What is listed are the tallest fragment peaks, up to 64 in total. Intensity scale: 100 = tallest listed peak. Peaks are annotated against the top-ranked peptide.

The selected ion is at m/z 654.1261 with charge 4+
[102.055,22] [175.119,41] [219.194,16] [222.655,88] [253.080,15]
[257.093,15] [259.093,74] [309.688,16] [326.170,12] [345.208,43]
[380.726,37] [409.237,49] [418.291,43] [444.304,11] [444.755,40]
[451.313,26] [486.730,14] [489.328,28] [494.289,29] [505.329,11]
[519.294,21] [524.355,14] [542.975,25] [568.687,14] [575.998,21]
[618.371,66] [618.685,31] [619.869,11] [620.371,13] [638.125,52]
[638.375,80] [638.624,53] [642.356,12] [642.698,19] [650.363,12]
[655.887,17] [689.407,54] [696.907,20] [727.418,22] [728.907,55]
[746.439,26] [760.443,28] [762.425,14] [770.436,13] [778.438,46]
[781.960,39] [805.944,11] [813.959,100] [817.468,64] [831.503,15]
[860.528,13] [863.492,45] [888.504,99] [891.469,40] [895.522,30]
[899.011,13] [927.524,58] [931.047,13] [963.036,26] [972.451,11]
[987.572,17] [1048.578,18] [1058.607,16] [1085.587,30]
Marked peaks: y14++ (813.959), b7 (888.504), y3++ (222.655), precursor-CH4SO++++ isotope (638.375), b3 (618.371), b6 (817.468), y17++ (927.524), y12++ (728.907), b4 (689.407), precursor-CH4SO++++ 2nd isotope (638.624), precursor-CH4SO++++ (638.125), y13++ (778.438), y15++ (863.492), b1 (418.291), y1 (175.119), y14-CH4SO++ (781.960), y17+++ (618.685), y17-CH4SO++ (895.522), b19++ (1085.587), b2 (489.328), b5 (760.443), y18++ (963.036), y13-CH4SO++ (746.439), y14+++ (542.975), y6 (727.418), imm. E (102.055), y13+++ (519.294), y15+++ (575.998), y12-CH4SO++ (696.907), b8 (987.572), b9 (1058.607), y16++ (899.011), y10++ isotope (620.371), y18+++ (642.356), y10++ (619.869), y3 (444.304)
Top candidate: (itraq8)-IAEAAGAVAVM(ox)ALERIPADIRR (confident, 99%)
Mods: an iTRAQ 8-plex tag on the N-terminus and oxidation on M11
Matched intensity: 69%
From protein: pyridoxal 5'-phosphate synthase (glutamine hydrolyzing) (PTTT1_LOCUS23187, A0A8J9S9A2)
Protein positions: 11-32
Neutral mass: 2612.475 Da
Order taken from the database: M11-A12, L13-I16, P17-D19, I20-R21

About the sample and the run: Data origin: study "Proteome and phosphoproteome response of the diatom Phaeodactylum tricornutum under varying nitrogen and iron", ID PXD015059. Organism: Phaeodactylum tricornutum. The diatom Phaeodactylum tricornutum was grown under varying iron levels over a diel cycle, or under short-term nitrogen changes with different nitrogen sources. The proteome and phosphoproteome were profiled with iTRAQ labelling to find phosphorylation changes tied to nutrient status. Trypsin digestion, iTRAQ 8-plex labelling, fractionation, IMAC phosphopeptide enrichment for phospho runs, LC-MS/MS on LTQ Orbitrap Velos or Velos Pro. Enzyme used for proteolysis: trypsin. For these measurements the instrument was LTQ Orbitrap Velos.